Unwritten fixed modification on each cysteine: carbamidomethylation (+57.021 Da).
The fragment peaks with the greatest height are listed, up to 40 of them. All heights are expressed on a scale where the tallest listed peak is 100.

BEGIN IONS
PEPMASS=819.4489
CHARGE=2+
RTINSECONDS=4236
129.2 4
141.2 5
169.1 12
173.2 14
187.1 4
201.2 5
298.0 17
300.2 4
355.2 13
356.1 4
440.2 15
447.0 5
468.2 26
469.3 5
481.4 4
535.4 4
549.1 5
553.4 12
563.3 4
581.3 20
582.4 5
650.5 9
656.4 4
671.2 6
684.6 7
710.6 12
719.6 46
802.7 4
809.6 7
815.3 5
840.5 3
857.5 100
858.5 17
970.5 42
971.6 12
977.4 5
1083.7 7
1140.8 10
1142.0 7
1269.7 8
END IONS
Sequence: TVPAEGILPALESGQR, very strong
Mods: none; Theoretical neutral mass: 1636.8784 Da; Precursor mass error: +2.9 ppm; Explained intensity: 63%; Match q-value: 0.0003; From protein: Pyridoxal phosphate homeostasis protein (KEC54_09070, A0AAX3WN76); Location: 60-75; Organism: Methylorubrum extorquens; Observed mass: 1636.883 Da; Residues the ladder does not order: T1-V2, P9-R16
Annotated peaks:
173.2 → a2
201.2 → b2
298.0 → b3
650.5 → b7-18
671.2 → y13(2+)
710.6 → y14-18(2+)
719.6 → y14(2+)
840.5 → y8-17
857.5 → y8
858.5 → y8+i
970.5 → y9
971.6 → y9+i
1083.7 → y10
1140.8 → y11
1142.0 → y11+i
1269.7 → y12

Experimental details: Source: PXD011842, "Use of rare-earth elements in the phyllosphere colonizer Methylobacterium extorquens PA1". Source organism: Methylorubrum extorquens PA1. Experimental condition: strain: PA1; material: bacterial cells. Enzymatic digestion was performed using trypsin. Measured on Orbitrap Fusion (HCD). Fragment m/z values are accurate only to about 0.5.